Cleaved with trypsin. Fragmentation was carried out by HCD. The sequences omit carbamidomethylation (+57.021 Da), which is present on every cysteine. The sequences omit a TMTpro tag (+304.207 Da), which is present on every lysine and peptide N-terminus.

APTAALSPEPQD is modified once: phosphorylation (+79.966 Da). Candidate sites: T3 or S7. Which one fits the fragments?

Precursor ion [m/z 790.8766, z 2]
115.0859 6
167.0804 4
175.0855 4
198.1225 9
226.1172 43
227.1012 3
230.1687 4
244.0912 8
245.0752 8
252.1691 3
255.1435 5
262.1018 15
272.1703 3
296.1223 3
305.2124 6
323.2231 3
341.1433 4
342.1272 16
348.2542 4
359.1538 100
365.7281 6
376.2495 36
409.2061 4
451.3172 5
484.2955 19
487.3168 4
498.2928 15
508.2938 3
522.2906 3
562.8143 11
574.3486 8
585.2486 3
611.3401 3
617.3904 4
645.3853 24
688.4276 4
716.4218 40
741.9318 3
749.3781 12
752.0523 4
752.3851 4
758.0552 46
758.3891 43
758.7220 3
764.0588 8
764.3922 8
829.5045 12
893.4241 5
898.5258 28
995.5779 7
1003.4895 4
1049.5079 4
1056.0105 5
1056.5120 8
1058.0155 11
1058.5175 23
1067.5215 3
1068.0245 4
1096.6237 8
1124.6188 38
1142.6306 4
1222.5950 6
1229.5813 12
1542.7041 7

Assigned site S7: APTAALS(+79.97)PEPQD. A fit to b4 at 645.3853, b5 at 716.4218 and b6 at 829.5045 is obtained with S7 and not with T3.

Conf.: near certain, 99%
Fragment ions:
internal PQ-CO	198.1225
internal PQ	226.1172
internal PE	227.1012
y2-H2O	244.0912
y2-NH3	245.0752
y2	262.1018
tag ion	305.2124
y3-H2O	341.1433
y3-NH3	342.1272
a1	348.2542
y3	359.1538
b1	376.2495
b3	574.3486
y5	585.2486
a4	617.3904
b4	645.3853
a5	688.4276
b5	716.4218
b6	829.5045
b7-H3PO4	898.5258
b8-H3PO4	995.5779
b9-H3PO4	1124.6188
b9	1222.5950